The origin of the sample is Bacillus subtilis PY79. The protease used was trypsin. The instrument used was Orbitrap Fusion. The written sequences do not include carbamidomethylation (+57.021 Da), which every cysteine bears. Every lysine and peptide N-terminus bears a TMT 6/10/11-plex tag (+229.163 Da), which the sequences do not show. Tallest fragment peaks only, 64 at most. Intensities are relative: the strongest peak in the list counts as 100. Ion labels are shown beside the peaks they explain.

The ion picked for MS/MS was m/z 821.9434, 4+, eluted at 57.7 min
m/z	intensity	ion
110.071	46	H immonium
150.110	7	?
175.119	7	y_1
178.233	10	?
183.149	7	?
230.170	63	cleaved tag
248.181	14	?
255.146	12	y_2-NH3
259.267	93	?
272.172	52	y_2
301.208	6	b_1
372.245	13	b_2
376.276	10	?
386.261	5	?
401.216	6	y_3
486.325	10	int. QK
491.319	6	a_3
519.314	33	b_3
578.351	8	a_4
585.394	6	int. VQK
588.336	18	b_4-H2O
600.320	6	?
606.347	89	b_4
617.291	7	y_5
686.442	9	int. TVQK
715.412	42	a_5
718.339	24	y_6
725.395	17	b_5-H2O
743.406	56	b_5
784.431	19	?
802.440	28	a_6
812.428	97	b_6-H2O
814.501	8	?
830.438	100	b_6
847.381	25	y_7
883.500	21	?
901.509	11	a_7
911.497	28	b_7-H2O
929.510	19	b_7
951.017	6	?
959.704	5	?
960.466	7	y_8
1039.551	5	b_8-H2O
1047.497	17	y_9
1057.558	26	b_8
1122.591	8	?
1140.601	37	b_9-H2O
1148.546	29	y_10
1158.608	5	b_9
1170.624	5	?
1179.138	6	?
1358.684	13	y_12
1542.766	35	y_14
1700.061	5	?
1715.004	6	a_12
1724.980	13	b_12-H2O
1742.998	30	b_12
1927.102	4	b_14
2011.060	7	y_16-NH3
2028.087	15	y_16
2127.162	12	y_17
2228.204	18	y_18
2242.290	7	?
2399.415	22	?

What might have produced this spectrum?
AAFSHSVQTVQKPSPITSIETSEEPR
Posterior probability: 0.99

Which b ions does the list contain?
b1, b2, b3, b4, b5, b6, b7, b8, b9, b12 and b14.

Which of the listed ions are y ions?
y1, y2, y3, y5, y6, y7, y8, y9, y10, y12, y14, y16, y17 and y18.

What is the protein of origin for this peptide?
DNA repair protein RadA (radA, P37572), residues 47 to 72.

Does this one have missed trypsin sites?
No missed sites.